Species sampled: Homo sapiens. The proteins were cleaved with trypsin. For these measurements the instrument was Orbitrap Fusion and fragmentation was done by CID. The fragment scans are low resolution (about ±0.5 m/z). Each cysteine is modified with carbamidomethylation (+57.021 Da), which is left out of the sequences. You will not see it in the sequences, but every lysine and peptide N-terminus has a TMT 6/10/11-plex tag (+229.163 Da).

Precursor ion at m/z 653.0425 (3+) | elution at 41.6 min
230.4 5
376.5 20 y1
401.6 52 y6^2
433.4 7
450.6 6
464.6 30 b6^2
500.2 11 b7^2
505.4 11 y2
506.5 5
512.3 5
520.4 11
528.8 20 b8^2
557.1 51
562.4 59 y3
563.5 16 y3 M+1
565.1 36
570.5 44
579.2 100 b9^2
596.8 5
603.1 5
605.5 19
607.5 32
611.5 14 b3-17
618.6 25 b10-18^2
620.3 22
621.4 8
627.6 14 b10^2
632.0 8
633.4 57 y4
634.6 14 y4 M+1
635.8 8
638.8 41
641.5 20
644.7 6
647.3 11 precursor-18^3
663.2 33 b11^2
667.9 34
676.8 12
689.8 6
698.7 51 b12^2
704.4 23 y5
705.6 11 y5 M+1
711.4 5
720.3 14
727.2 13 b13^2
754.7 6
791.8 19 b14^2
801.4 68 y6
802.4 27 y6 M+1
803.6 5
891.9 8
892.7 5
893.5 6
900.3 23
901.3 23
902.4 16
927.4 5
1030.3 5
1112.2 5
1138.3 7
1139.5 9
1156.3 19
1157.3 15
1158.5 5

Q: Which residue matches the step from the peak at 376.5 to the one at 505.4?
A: Difference 128.9, in line with glutamate (E) (residue mass 129.0).

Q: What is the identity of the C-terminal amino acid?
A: Lysine [K].

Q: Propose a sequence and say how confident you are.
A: LREGLEAGTPAAGEK
Confidence: almost certain, 99%